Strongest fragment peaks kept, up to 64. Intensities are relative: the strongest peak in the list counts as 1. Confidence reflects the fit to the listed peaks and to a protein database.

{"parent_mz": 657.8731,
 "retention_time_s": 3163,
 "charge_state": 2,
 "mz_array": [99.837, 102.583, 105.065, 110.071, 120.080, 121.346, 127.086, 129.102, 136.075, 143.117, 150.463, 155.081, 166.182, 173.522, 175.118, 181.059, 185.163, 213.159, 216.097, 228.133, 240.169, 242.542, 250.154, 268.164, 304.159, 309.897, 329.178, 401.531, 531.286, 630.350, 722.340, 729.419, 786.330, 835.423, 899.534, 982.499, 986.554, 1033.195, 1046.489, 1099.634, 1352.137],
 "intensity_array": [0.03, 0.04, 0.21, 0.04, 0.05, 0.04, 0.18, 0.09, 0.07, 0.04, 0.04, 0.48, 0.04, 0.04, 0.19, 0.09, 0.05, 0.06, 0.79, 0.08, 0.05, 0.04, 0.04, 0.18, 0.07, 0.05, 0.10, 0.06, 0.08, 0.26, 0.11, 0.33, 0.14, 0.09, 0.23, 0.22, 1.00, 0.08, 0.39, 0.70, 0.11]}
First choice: SQLSGLVVQVER - 0.99
PTMs: none | Theoretical neutral mass: 1313.7303 Da | Precursor mass error: +1.0 ppm | Explained intensity: 56% | Bonds covered: 8 of 11 | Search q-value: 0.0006 | Species: Paramecium tetraurelia | Neutral mass: 1313.732 Da | Order not shown by the fragments: S1-Q2, G5-L6, Q9-V10
Annotated peaks: y(1) = 175.118 | internal-LV-CO = 185.163 | internal-LV = 213.159 | b(2) = 216.097 | internal-VQ = 228.133 | y(2) = 304.159 | b(3) = 329.178 | y(4) = 531.286 | y(5) = 630.350 | y(6) = 729.419 | y(8) = 899.534 | y(9) = 986.554 | y(10) = 1099.634

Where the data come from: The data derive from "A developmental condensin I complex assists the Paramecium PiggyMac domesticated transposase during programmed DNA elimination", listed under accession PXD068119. The analysed material came from Paramecium tetraurelia. The study asks how the Paramecium PiggyMac (Pgm) domesticated transposase and its PgmL partners are targeted during programmed DNA elimination. Proximity labelling proteomes of Pgm and PgmL4a revealed condensin I subunits, and immunoprecipitations of a developmental condensin tested its physical links to the cleavage machinery. The enzyme used for digestion was trypsin. MS/MS acquired on timsTOF Pro 2.